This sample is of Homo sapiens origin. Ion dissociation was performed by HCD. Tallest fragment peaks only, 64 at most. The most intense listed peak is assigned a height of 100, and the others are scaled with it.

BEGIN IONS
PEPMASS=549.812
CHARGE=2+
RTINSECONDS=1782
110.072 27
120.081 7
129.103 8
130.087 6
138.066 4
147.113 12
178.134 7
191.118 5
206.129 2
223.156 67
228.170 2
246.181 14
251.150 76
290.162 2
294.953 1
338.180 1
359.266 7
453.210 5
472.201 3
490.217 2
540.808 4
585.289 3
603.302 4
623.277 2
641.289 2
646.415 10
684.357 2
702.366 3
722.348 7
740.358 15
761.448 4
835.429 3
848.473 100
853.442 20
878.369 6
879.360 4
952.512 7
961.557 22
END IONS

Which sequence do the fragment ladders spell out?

The 2+ precursor at m/z 549.812 corresponds to a neutral mass of 1097.609 Da.

y ladder, starting at 19.018 for water plus a proton, read from the C-terminus:
y1 147.113: +128.095 = K
y2 246.181: +99.068 = V
y3 359.266: +113.085 = L/I
y? 646.415: +287.149 = possibly M + R (order not shown)
y? 761.448: +115.033 = D
y? 848.473: +87.025 = S
y? 961.557: +113.084 = L/I
From the final y ion to the whole peptide (MH+): 137.06 = H

Take a proton (1.007) as the start and read the b series from the N-terminus:
b2 251.150: +250.143 = possibly H + L/I (order not shown)
b3 338.180: +87.030 = S
b4 453.210: +115.030 = D
b6 641.289: +188.079 = possibly G + M, or S + T (order not shown)
b7 740.358: +99.069 = V
b8 853.442: +113.084 = L/I
b9 952.512: +99.070 = V
How far from the last b ion to MH+ minus water? 128.09 = K

Reading, N- to C-terminus: HLSD<188.079>VLVK (unresolved stretches are given as masses). Each L may be isoleucine.

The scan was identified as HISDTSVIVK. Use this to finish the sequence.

The gap of 188.079 is TS, calculated 188.080.
Its calculated mass is 1097.608 Da, and the precursor gives 1097.609.

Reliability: 99%
Peak labels: 110.072 Imm-H, 129.103 y1-H2O, 130.087 y1-NH3, 147.113 y1, 223.156 a2, 228.170 y2-H2O, 246.181 y2, 251.150 b2, 338.180 b3, 359.266 y3, 453.210 b4, 540.808 parent-H2O^2+, 623.277 b6-H2O, 641.289 b6, 646.415 y6, 722.348 b7-H2O, 740.358 b7, 761.448 y7, 835.429 b8-H2O, 848.473 y8, 853.442 b8, 952.512 b9, 961.557 y9